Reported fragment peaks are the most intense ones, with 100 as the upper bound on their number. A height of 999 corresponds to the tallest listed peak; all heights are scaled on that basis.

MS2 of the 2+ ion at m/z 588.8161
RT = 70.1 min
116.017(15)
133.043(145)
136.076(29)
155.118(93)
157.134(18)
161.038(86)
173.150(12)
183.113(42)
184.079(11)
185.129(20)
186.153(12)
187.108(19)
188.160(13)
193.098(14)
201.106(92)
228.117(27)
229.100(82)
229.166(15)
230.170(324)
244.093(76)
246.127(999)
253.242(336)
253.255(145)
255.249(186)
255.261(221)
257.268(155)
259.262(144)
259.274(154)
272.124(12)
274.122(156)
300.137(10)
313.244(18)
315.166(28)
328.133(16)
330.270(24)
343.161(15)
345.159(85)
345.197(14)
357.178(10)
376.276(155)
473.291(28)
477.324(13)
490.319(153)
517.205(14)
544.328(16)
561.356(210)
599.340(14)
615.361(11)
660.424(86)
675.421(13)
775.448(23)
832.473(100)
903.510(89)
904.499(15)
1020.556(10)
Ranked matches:
#1 C(cam)LAGDVANK(tmt), probability 99%
Modified residues: carbamidomethylation on C1 and a TMT 6/10/11-plex tag on K9
Monoisotopic mass: 1175.6171 Da
Explained intensity: 57%
Cleavages seen: 7 of 8
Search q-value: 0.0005
From protein: Medium-chain specific acyl-CoA dehydrogenase, mitochondrial (MGAL_10B094572, A0A8B6GGQ7)
Residues: 367-375
Protein's organism: Mytilus galloprovincialis
Order taken from the database: C1-L2
Matched peaks: 133.043 is a1 | 157.134 is internal LA-CO | 185.129 is internal LA | 230.170 is tag ion | 244.093 is internal AGD | 246.127 is a2 | 272.124 is internal GDV | 274.122 is b2 | 343.161 is internal AGDV | 345.159 is b3 | 357.178 is internal LAGD | 376.276 is y1 | 473.291 is y2-NH3 | 490.319 is y2 | 517.205 is b5 | 544.328 is y3-NH3 | 561.356 is y3 | 660.424 is y4 | 775.448 is y5 | 832.473 is y6 | 903.510 is y7

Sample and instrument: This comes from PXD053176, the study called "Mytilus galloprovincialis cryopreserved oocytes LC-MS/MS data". The sample derives from Mytilus galloprovincialis. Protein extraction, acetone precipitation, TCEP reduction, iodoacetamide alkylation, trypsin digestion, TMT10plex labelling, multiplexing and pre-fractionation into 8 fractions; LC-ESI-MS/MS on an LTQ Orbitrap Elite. Conditions of this sample: material: oocytes; multiplexed conditions: seawater control, DMSO 1.5 M, ethylene glycol 1.5 M, each cryoprotectant with flash freezing or monitored slow freezing; fraction: 2. Proteins were cut into peptides with trypsin. Instrument: LTQ Orbitrap Elite.